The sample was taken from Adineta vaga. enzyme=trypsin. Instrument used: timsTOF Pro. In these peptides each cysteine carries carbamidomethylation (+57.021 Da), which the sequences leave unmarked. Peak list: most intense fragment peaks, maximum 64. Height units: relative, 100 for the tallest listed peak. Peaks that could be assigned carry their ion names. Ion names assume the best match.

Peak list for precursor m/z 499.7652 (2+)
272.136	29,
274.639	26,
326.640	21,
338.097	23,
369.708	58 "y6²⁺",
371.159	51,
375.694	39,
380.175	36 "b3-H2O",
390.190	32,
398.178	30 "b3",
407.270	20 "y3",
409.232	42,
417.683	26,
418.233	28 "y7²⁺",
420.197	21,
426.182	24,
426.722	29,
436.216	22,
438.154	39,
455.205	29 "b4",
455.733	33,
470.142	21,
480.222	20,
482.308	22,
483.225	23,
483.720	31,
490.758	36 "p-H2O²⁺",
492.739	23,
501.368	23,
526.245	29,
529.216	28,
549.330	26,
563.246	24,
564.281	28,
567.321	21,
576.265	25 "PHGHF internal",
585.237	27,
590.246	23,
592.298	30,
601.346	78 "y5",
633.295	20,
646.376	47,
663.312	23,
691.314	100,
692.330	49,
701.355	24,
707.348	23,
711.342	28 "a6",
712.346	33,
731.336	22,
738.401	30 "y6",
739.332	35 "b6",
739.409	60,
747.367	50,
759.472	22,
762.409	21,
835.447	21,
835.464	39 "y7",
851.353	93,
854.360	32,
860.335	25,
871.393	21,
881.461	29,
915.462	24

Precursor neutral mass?
Result 997.516 Da; calc: (m/z − 1.00728) × 2.

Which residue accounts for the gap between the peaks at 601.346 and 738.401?
Observed difference: 137.055. Matching residue: histidine (H). Residue mass: 137.059.

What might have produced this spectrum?
YPHGHFIK (0.98)

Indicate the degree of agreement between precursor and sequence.
The mass error is +2.5 ppm, as the calculated m/z is 499.7640.

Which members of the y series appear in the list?
y3, y5, y6 and y7.